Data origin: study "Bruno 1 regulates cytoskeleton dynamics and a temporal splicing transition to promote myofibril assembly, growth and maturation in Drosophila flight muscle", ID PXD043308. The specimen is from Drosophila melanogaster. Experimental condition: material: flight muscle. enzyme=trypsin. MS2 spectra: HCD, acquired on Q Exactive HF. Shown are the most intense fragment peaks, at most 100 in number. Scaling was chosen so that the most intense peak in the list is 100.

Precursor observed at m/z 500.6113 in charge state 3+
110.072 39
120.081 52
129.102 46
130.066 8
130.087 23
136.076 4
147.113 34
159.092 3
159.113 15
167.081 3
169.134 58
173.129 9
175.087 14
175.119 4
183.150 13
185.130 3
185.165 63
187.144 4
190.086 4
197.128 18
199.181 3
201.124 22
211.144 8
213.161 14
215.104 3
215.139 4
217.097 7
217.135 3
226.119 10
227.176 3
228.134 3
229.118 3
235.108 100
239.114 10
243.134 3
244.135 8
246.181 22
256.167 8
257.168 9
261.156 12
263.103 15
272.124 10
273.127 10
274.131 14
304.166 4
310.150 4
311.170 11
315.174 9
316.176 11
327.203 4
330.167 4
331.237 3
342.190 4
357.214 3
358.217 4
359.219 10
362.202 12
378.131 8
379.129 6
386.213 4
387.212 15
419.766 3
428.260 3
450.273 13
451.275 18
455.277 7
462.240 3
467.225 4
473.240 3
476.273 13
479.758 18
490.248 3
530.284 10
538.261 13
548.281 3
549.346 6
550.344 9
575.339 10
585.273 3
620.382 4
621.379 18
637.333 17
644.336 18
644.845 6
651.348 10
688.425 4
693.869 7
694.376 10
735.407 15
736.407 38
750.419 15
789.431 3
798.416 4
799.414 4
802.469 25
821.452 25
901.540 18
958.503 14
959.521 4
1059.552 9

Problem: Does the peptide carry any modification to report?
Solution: No modifications to list.

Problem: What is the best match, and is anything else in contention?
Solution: IVDITHALFQTNK - 99%

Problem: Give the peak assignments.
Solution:
110.072: imm H
120.081: imm F
129.102: y1-18
130.087: y1-17
147.113: y1
185.165: a2
213.161: b2
261.156: y2
310.150: int(THA)
330.167: int(DIT)
362.202: y3
467.225: int(DITH)
473.240: y4-17
479.758: y8^2+
530.284: y9^2+
637.333: y5
644.336: y11^2+
693.869: y12^2+
694.376: y12^2+ isotope
750.419: b7
821.452: y7
958.503: y8
1059.552: y9

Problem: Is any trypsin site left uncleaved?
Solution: No missed sites.

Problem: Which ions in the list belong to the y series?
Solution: y1, y2, y3, y5, y7, y8, y9, y11 and y12.

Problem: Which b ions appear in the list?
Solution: b2 and b7.

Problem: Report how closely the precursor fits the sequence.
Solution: The m/z calculates to 500.6121, so the error is -1.5 ppm.